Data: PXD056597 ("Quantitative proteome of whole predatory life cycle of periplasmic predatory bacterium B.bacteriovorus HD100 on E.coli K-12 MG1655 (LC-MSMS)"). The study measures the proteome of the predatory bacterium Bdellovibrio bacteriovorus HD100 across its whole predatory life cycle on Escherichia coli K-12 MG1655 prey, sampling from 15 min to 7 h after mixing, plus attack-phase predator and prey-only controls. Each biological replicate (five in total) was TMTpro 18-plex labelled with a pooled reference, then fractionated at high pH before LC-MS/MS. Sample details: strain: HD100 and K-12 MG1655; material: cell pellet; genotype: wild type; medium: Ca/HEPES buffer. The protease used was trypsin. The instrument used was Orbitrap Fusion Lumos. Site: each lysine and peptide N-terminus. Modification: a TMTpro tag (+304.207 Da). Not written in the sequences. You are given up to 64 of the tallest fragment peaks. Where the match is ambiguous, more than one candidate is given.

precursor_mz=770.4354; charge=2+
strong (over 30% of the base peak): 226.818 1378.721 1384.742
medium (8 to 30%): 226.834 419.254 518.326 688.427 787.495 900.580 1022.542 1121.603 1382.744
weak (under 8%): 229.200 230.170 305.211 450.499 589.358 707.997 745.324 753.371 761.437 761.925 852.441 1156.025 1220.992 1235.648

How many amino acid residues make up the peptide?
11 residues.

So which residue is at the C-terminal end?
R = arginine.

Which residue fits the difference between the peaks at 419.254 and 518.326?
It works out to 99.072, which fits valine (V) (residue mass 99.068).

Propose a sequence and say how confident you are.
- NVAVVLYNMGR (prob. 99%)

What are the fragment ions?
- 1022.542: y9
- 688.427: b4
- 1121.603: y10
- 419.254: b1
- 787.495: b5
- 518.326: b2
- 900.580: b6
- 589.358: b3
- 761.925: p-NH3++
- 852.441: y7
- 753.371: y6
- 761.437: p-H2O++
- 305.211: whole tag

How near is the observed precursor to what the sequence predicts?
The calculated m/z equals 770.4355; accordingly, the error equals -0.1 ppm.

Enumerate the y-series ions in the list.
y6, y7, y9 and y10.

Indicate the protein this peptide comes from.
diguanylate cyclase (Bd3766, Q6MGZ9), residues 225 to 235.

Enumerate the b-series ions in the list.
b1, b2, b3, b4, b5 and b6.